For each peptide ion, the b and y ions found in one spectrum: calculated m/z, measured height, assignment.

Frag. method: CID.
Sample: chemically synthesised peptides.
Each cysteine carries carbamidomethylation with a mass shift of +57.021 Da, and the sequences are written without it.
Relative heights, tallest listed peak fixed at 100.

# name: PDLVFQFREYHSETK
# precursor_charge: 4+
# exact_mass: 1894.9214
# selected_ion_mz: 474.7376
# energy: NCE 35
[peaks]
(601.29 100)[y5] (736.35 67)[y11(2+)] (382.68 62)[y6(2+)] (550.26 56)[b13(3+)] (566.79 52)[b9(2+)] (598.79 51)[y9(2+)]
(561.95 46)[y13(3+)] (491.24 43)[y11(3+)] (785.89 41)[y12(2+)] (600.30 39)[y14(3+)] (464.24 32)[y4] (248.16 32)[y2]
(213.09 29)[b2] (524.26 28)[y12(3+)] (662.82 25)[y10(2+)] (201.10 20)[y5(3+)] (326.17 18)[b3] (583.95 18)[b14(3+)]
(525.25 15)[y8(2+)] (447.20 15)[y7(2+)] (425.24 14)[b4] (301.15 12)[y5(2+)] (507.25 7)[b12(3+)] (502.27 6)[b8(2+)]
(572.31 6)[b5] (648.32 5)[b10(2+)] (147.11 4)[y1] (399.53 4)[y9(3+)] (377.20 3)[y3] (716.85 3)[b11(2+)]
(764.36 3)[y6] (232.62 3)[y4(2+)] (350.51 2)[y8(3+)] (298.47 2)[y7(3+)] (189.11 1)[y3(2+)] (847.43 1)[b7]
(700.37 1)[b6] (255.46 1)[y6(3+)] (875.42 1)[b14(2+)] (478.24 1)[b11(3+)] (842.43 1)[y13(2+)] (1324.63 1)[y10]
(893.40 1)[y7] (1196.57 1)[y9] (1132.58 1)[b9]

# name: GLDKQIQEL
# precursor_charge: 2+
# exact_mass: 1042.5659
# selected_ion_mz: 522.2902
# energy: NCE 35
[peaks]
(456.74 100)[b8(2+)] (783.44 68)[b7] (655.38 42)[b6] (389.20 25)[y3] (912.48 20)[b8] (261.14 17)[y2]
(873.47 14)[y7] (392.22 7)[b7(2+)] (502.29 5)[y4] (542.29 5)[b5] (630.35 5)[y5] (414.23 5)[b4]
(758.44 4)[y6] (171.11 4)[b2] (286.14 3)[b3] (437.24 2)[y7(2+)] (328.19 1)[b6(2+)] (379.72 1)[y6(2+)]

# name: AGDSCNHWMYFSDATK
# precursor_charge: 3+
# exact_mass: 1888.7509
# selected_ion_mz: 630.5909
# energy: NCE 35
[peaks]
(611.72 100)[b10(2+)] (530.19 88)[b9(2+)] (831.39 85)[y7] (881.35 80)[y14(2+)] (668.33 69)[y6] (823.84 57)[y13(2+)]
(909.86 56)[y15(2+)] (521.26 54)[y5] (780.32 34)[y12(2+)] (574.76 28)[y9(2+)] (605.20 21)[b6] (416.20 16)[y7(2+)]
(1059.38 16)[b9] (700.31 15)[y11(2+)] (962.43 15)[y8] (371.63 14)[b7(2+)] (685.26 13)[b11(2+)] (872.33 9)[b15(2+)]
(434.22 9)[y4] (464.67 8)[b8(2+)] (244.09 8)[b3] (481.72 8)[y8(2+)] (331.12 8)[b4] (742.26 7)[b7]
(491.16 6)[b5] (334.67 6)[y6(2+)] (319.20 6)[y3] (728.77 5)[b12(2+)] (261.13 5)[y5(2+)] (643.29 4)[y10(2+)]
(821.81 4)[b14(2+)] (786.29 4)[b13(2+)] (928.34 4)[b8] (248.16 2)[y2] (1222.44 2)[b10] (1148.51 1)[y9]
(1369.51 1)[b11] (1399.61 1)[y11]

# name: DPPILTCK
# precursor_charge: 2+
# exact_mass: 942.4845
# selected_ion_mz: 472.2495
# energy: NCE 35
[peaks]
(731.41 100)[y6] (366.21 65)[y6(2+)] (414.74 25)[y7(2+)] (213.09 21)[b2] (521.28 20)[y4] (423.22 17)[b4]
(408.19 16)[y3] (536.31 10)[b5] (634.36 10)[y5] (310.14 7)[b3] (637.36 4)[b6] (307.14 4)[y2]
(797.39 3)[b7] (147.11 2)[y1] (261.14 1)[y4(2+)] (828.46 1)[y7]

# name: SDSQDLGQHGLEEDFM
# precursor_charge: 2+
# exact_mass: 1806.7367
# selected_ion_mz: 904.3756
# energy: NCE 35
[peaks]
(829.85 100)[b15(2+)] (1267.55 43)[b12] (1162.48 41)[y10] (1138.51 39)[b11] (756.32 33)[b14(2+)] (1396.60 25)[b13]
(1511.62 23)[b14] (840.34 23)[y7] (803.35 15)[y14(2+)] (1275.57 14)[y11] (977.40 12)[y8] (831.35 12)[b8]
(1025.43 10)[b10] (646.27 10)[b6] (1390.59 9)[y12] (533.18 8)[b5] (297.13 8)[y2] (670.24 8)[y5]
(541.20 7)[y4] (968.41 7)[b9] (698.80 7)[b13(2+)] (634.28 6)[b12(2+)] (638.29 6)[y11(2+)] (783.32 5)[y6]
(412.15 5)[y3] (759.83 4)[y13(2+)] (703.29 4)[b7] (553.23 3)[y9(2+)] (513.22 3)[b10(2+)] (1105.46 2)[y9]
(418.16 2)[b4] (1658.69 1)[b15] (484.71 1)[b9(2+)] (290.10 1)[b3] (1518.65 1)[y13] (489.21 1)[y8(2+)]
(1605.68 1)[y14]

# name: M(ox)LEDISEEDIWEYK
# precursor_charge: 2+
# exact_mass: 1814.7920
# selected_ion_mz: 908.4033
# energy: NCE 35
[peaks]
(1198.53 100)[y9] (625.30 36)[y4] (618.28 24)[b5] (1111.49 23)[y8] (1426.64 21)[y11] (505.20 19)[b4]
(982.45 19)[y7] (1191.51 15)[b10] (853.41 15)[y6] (1555.68 13)[y12] (1311.61 12)[y10] (439.22 9)[y3]
(390.17 9)[b3] (1377.59 8)[b11] (310.18 8)[y2] (738.38 8)[y5] (1078.42 7)[b9] (1506.63 7)[b12]
(705.31 5)[b6] (834.35 5)[b7] (963.40 5)[b8] (1669.69 4)[b13] (261.13 2)[b2] (556.25 1)[y8(2+)]
(1668.76 1)[y13] (491.73 1)[y7(2+)] (599.77 1)[y9(2+)] (713.82 1)[y11(2+)] (656.31 1)[y10(2+)]

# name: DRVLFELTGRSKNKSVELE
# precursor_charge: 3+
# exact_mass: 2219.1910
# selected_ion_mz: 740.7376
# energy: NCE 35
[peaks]
(980.53 100)[b17(2+)] (916.01 98)[b16(2+)] (730.91 78)[y13(2+)] (822.96 73)[b14(2+)] (760.40 56)[b6] (594.33 55)[b10(2+)]
(1037.08 45)[b18(2+)] (704.38 38)[y6] (623.84 34)[y11(2+)] (873.48 29)[b7] (631.36 21)[b5] (866.48 21)[b15(2+)]
(974.53 19)[b8] (975.04 19)[y17(2+)] (674.36 19)[y12(2+)] (795.43 18)[y14(2+)] (758.92 17)[b13(2+)] (595.33 16)[y10(2+)]
(818.43 16)[y7] (261.14 16)[y2] (925.50 14)[y16(2+)] (946.52 13)[y8] (484.29 12)[b4] (576.29 12)[y5]
(1033.55 9)[y9] (316.18 8)[b5(2+)] (516.28 7)[b9(2+)] (272.14 6)[b2] (473.76 6)[y8(2+)] (390.19 6)[y3]
(489.26 6)[y4] (1031.55 5)[b9] (437.25 5)[b7(2+)] (371.20 3)[b3] (1187.65 2)[b10] (1189.65 2)[y10]
(380.70 1)[b6(2+)] (1460.81 1)[y13] (1402.78 1)[b12] (1246.68 1)[y11] (1347.72 1)[y12] (1274.69 1)[b11]

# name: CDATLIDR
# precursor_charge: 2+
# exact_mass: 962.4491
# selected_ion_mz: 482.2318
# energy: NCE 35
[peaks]
(688.40 100)[y6] (617.36 86)[y5] (516.31 83)[y4] (403.23 78)[y3] (347.10 57)[b3] (276.06 46)[b2]
(290.15 39)[y2] (448.15 35)[b4] (561.23 17)[b5] (175.12 14)[y1] (674.32 11)[b6] (789.34 11)[b7]
(402.22 8)[y7(2+)] (344.70 6)[y6(2+)] (803.43 6)[y7] (309.18 1)[y5(2+)]

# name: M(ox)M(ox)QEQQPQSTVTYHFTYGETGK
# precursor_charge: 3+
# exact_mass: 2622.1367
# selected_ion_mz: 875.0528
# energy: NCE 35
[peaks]
(908.43 100)[y16(2+)] (1101.01 20)[y19(2+)] (1036.49 17)[y18(2+)] (1165.04 17)[y20(2+)] (808.30 17)[b6] (795.88 11)[y14(2+)]
(1303.60 11)[y11] (1039.48 9)[y9] (652.30 9)[y11(2+)] (680.24 9)[b5] (972.46 8)[y17(2+)] (552.18 8)[b4]
(902.43 7)[y8] (755.36 6)[y7] (1202.55 6)[y10] (295.08 5)[b2] (520.25 5)[y9(2+)] (1159.99 5)[b19(2+)]
(1238.56 4)[y21(2+)] (1239.02 4)[b21(2+)] (861.37 4)[b14(2+)] (654.31 3)[y6] (701.84 2)[y12(2+)] (491.25 2)[y5]
(423.14 2)[b3] (1033.41 2)[b8] (1066.96 2)[b17(2+)] (1402.66 2)[y12] (305.18 2)[y3] (1590.74 2)[y14]
(859.90 2)[y15(2+)] (1221.49 1)[b10] (985.42 1)[b16(2+)] (934.90 1)[b15(2+)] (1320.56 1)[b11] (434.22 1)[y4]
(1210.51 1)[b20(2+)] (378.18 1)[y7(2+)] (905.35 1)[b7] (1815.85 1)[y16] (1503.71 1)[y13] (601.78 1)[y10(2+)]
(1120.44 1)[b9] (1584.67 1)[b13] (1421.60 1)[b12] (1718.80 1)[y15] (1095.47 1)[b18(2+)] (1943.91 1)[y17]
(1969.84 1)[b16]

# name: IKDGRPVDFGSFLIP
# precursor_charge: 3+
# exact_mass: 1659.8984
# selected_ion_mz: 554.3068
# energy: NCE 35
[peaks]
(773.42 100)[b14(2+)] (716.88 23)[b13(2+)] (441.25 1)[b8(2+)] (229.15 1)[y2] (660.34 1)[b12(2+)] (710.37 1)[y13(2+)]
(766.46 1)[b7] (652.85 1)[y12(2+)] (895.46 1)[y8] (514.78 1)[b9(2+)] (667.39 1)[b6] (342.24 1)[y3]
(334.20 1)[b6(2+)] (357.21 1)[b3] (780.43 1)[y7] (881.48 1)[b8] (586.81 1)[b11(2+)] (414.23 1)[b4]
(994.52 1)[y9] (543.29 1)[b10(2+)] (570.34 1)[b5] (633.36 1)[y6] (242.19 1)[b2] (624.34 1)[y11(2+)]
(1028.55 1)[b9] (576.34 1)[y5] (1432.76 1)[b13] (1304.70 1)[y12]

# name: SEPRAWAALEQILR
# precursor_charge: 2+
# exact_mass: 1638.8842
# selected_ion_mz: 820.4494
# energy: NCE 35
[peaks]
(712.41 100)[y12(2+)] (1170.66 5)[y10] (1111.55 4)[b10] (529.35 4)[y4] (1099.63 3)[y9] (913.55 3)[y8]
(842.51 3)[y7] (1465.78 2)[b13] (771.47 1)[y6] (1239.61 1)[b11] (982.51 1)[b9] (869.43 1)[b8]
(470.24 1)[b4] (658.39 1)[y5] (798.39 1)[b7] (1352.70 1)[b12] (727.35 1)[b6] (663.89 1)[y11(2+)]
(676.85 1)[b12(2+)] (620.31 1)[b11(2+)] (556.28 1)[b10(2+)] (541.27 1)[b5] (288.20 1)[y2] (401.29 1)[y3]
(776.93 1)[y13(2+)] (491.76 1)[b9(2+)] (733.39 1)[b13(2+)] (435.22 1)[b8(2+)] (550.32 1)[y9(2+)] (399.70 1)[b7(2+)]
(314.13 1)[b3] (1326.76 1)[y11] (457.28 1)[y8(2+)] (1423.82 1)[y12]

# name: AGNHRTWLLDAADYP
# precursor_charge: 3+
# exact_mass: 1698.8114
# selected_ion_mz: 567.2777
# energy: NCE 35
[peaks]
(792.88 100)[b14(2+)] (711.35 33)[b13(2+)] (279.13 4)[y2] (653.84 3)[b12(2+)] (618.32 3)[b11(2+)] (525.29 2)[b9(2+)]
(582.80 2)[b10(2+)] (468.74 2)[b8(2+)] (536.24 2)[y5] (536.27 2)[b5] (412.20 1)[b7(2+)] (729.36 1)[y12(2+)]
(465.20 1)[y4] (637.32 1)[b6] (764.35 1)[y7] (394.16 1)[y3] (786.38 1)[y13(2+)] (814.89 1)[y14(2+)]
(243.11 1)[b3] (660.83 1)[y11(2+)] (1049.56 1)[b9] (823.40 1)[b7] (319.16 1)[b6(2+)] (936.48 1)[b8]
(1164.56 1)[y10] (1164.59 1)[b10] (651.26 1)[y6] (877.43 1)[y8] (380.17 1)[b4] (1063.51 1)[y9]
(190.59 1)[b4(2+)] (1421.69 1)[b13]

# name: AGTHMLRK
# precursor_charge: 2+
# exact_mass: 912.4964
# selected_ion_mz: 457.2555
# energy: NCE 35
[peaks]
(393.23 100)[y6(2+)] (342.70 48)[y5(2+)] (384.20 41)[b7(2+)] (547.34 26)[y4] (421.74 19)[y7(2+)] (785.45 18)[y6]
(367.17 15)[b4] (416.30 14)[y3] (767.40 13)[b7] (684.40 10)[y5] (498.21 8)[b5] (147.11 6)[y1]
(303.21 5)[y2] (611.30 4)[b6] (230.11 3)[b3] (184.09 2)[b4(2+)] (129.07 2)[b2] (274.17 1)[y4(2+)]
(842.47 1)[y7]

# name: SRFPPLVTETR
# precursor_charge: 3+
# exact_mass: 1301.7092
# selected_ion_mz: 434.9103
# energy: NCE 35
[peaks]
(399.24 100)[b7(2+)] (506.26 57)[y4] (349.70 33)[b6(2+)] (605.33 21)[y5] (698.40 20)[b6] (303.17 20)[y5(2+)]
(449.76 18)[b8(2+)] (253.63 15)[y4(2+)] (293.16 14)[b5(2+)] (405.21 14)[y3] (244.63 9)[b4(2+)] (276.17 8)[y2]
(797.47 8)[b7] (391.21 6)[b3] (514.28 4)[b9(2+)] (488.26 3)[b4] (530.30 2)[y9(2+)] (175.12 2)[y1]
(564.81 2)[b10(2+)] (718.41 2)[y6] (408.23 1)[y7(2+)] (203.11 1)[y3(2+)] (585.31 1)[b5] (608.35 1)[y10(2+)]
(456.76 1)[y8(2+)] (815.46 1)[y7] (359.71 1)[y6(2+)] (196.11 1)[b3(2+)] (138.59 1)[y2(2+)] (898.51 1)[b8]